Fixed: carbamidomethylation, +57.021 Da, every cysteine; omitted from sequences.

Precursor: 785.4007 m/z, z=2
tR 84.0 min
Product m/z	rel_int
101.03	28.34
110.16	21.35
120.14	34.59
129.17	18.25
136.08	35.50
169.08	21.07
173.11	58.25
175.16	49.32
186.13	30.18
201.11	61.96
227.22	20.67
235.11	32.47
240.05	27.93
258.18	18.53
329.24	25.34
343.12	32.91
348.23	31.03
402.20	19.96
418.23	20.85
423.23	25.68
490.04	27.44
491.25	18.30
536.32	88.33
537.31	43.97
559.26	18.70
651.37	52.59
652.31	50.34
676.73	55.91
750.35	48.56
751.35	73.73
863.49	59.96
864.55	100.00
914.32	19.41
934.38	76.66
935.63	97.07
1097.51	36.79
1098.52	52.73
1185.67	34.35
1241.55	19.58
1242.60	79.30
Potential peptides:
- AEQGSYALVDLFTR - near certain
Calculated mass: 1568.7835 Da
Explained intensity: 41%
Bond coverage: 10 of 13
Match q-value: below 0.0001
Observed mass: 1568.787 Da
Order not shown by the fragments: A1-E2, G4-S5, F12-T13
Peak identities: 175.16 -> y1, 423.23 -> y3, 536.32 -> y4, 651.37 -> y5, 750.35 -> y6, 863.49 -> y7, 934.38 -> y8, 1097.51 -> y9, 1241.55 -> y11, 201.11 -> b2, 329.24 -> b3, 258.18 -> y2-H2O, 173.11 -> a2, 120.14 -> imm F, 136.08 -> imm Y

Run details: Proteolytic enzyme: trypsin. Instrument of acquisition: Orbitrap Fusion Lumos. The fragment scans are low resolution (about ±0.5 m/z).